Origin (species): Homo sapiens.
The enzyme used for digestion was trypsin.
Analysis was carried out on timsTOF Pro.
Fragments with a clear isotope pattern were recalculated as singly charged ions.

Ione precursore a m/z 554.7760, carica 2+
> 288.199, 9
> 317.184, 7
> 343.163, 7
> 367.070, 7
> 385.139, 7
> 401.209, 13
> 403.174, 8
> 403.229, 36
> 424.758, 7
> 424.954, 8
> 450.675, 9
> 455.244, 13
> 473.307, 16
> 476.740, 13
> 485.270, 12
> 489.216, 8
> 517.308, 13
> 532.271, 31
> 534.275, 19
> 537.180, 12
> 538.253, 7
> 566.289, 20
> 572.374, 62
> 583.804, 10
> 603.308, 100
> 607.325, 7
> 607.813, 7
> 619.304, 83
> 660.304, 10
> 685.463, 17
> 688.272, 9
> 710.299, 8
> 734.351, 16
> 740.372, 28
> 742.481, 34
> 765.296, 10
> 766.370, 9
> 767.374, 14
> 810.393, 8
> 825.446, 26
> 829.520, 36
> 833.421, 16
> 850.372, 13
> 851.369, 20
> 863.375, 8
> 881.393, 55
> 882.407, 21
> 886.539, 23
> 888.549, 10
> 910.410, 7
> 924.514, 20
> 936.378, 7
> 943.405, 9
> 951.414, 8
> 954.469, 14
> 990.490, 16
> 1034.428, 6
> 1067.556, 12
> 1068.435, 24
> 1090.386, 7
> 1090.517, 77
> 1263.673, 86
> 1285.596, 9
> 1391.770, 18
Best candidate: C[+119.0041]GSGIVGAVVK
Confidence: 0.90
Mods: cysteinylation on C1
Chemical formula: C45H81N13O15S2
Mass error: -3.8 ppm
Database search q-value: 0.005
From protein: PDZ and LIM domain protein 3 (PDLIM3, Q53GG5)
Protein's organism: Homo sapiens
Measured neutral mass: 1107.537 Da
Labelled peaks: b3 = 367.07 | y5 = 473.31 | b5 = 537.18 | y6 = 572.37 | y7 = 685.46 | y8 = 742.48 | y9 = 829.52 | b9 = 863.38 | y10 = 886.54